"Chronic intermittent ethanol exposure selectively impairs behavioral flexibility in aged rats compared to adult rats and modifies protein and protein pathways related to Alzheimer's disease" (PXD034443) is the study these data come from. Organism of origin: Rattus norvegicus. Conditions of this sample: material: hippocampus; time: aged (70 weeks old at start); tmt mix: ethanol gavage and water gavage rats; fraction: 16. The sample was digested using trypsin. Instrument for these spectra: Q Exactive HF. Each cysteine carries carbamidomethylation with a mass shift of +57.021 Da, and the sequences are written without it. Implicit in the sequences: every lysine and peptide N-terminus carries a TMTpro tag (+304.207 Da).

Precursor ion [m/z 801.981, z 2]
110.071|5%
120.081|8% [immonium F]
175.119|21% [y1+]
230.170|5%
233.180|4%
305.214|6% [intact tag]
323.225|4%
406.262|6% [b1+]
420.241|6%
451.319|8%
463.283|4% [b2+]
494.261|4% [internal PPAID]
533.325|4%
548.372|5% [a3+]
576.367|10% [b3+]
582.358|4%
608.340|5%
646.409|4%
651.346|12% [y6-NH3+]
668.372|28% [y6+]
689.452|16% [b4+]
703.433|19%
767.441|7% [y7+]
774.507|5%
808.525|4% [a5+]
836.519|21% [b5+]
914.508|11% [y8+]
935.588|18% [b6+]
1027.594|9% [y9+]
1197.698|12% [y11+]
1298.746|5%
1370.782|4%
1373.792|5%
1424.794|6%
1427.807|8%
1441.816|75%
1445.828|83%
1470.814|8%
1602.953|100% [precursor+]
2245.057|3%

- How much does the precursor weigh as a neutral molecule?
  The m/z less the proton mass (1.00728), all multiplied by 2, is 1601.947 Da.

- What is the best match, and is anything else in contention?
  TGLLFVPPAIDR (0.99)